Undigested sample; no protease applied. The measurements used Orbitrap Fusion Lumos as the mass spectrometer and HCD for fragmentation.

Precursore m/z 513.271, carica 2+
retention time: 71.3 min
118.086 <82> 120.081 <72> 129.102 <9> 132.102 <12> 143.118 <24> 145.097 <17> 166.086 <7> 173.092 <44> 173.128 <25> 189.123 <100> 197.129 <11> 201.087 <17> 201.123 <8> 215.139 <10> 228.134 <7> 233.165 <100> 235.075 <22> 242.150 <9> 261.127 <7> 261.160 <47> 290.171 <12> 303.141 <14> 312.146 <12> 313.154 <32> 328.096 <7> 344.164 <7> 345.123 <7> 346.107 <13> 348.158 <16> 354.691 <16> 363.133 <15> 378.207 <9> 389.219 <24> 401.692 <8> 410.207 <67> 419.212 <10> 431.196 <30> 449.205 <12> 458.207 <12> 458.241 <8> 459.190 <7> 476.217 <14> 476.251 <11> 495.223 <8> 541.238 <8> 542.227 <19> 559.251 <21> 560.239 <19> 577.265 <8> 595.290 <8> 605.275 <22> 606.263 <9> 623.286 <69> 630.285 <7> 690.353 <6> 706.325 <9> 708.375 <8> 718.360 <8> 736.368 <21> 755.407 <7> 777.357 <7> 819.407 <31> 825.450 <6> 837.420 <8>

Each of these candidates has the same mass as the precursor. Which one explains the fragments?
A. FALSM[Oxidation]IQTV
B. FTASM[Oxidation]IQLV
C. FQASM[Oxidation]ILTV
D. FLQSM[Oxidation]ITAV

Option D. b and y ions matched in the spectrum: 1 for A, 1 for B, 1 for C and 9 for D.

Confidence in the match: 99%
Fragment assignments: y1 at 118.086, immonium F at 120.081, internal-TA-CO at 145.097, internal-TA at 173.092, y2 at 189.123, internal-IT-H2O at 197.129, internal-IT at 215.139, a2 at 233.165, internal-SM[Oxidation] at 235.075, internal-LQ at 242.150, internal-M[Oxidation]I at 261.127, b2 at 261.160, y3 at 290.171, internal-QSM[Oxidation]-H2O at 345.123, internal-SM[Oxidation]I at 348.158, internal-QSM[Oxidation] at 363.133, b3 at 389.219, internal-SM[Oxidation]IT at 449.205, b4-H2O at 458.241, internal-LQSM[Oxidation] at 476.217, b4 at 476.251, a5 at 595.290, b5-H2O at 605.275, b5-NH3 at 606.263, b5 at 623.286, a6 at 708.375, b6-H2O at 718.360, b6 at 736.368, b7-H2O at 819.407, b7 at 837.420